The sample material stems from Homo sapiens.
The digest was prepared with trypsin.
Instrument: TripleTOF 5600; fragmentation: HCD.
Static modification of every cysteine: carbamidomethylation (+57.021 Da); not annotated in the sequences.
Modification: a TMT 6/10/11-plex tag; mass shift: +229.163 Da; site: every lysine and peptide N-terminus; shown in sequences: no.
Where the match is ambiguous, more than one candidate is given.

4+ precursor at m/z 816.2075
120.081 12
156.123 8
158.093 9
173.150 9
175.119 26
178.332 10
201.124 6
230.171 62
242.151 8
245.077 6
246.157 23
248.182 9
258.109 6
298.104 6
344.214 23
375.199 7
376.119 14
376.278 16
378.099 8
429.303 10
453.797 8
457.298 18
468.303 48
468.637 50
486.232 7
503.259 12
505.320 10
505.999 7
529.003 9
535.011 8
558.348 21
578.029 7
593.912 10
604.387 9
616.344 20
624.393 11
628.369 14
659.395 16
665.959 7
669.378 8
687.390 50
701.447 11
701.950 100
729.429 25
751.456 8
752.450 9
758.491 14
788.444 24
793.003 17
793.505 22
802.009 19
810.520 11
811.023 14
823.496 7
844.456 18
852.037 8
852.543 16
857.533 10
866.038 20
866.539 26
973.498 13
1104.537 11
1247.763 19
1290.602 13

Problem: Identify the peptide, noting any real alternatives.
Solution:
1) KKLETDISQIQGEMEDIIQEAR - 0.99

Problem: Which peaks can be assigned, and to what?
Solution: 175.119 (y1) | 246.157 (y2) | 375.199 (y3) | 503.259 (y4) | 616.344 (y5) | 729.429 (y6) | 844.456 (y7) | 973.498 (y8) | 1104.537 (y9) | 1290.602 (y11) | 593.912 (b4^2) | 701.950 (b6^2) | 468.303 (b6^3) | 758.491 (b7^2) | 505.999 (b7^3) | 802.009 (b8^2) | 535.011 (b8^3) | 866.038 (b9^2) | 158.093 (y1-NH3) | 486.232 (y4-NH3) | 793.003 (b8-H2O^2) | 201.124 (internal IS) | 242.151 (internal QI) | 245.077 (internal ED) | 258.109 (internal QE) | 376.119 (internal MED) | 701.447 (internal KLET) | 230.171 (whole tag) | 468.637 (b6^3 iso1) | 793.505 (b8-H2O^2 iso1) | 866.539 (b9^2 iso1)

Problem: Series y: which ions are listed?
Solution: y1, y2, y3, y4, y5, y6, y7, y8, y9 and y11.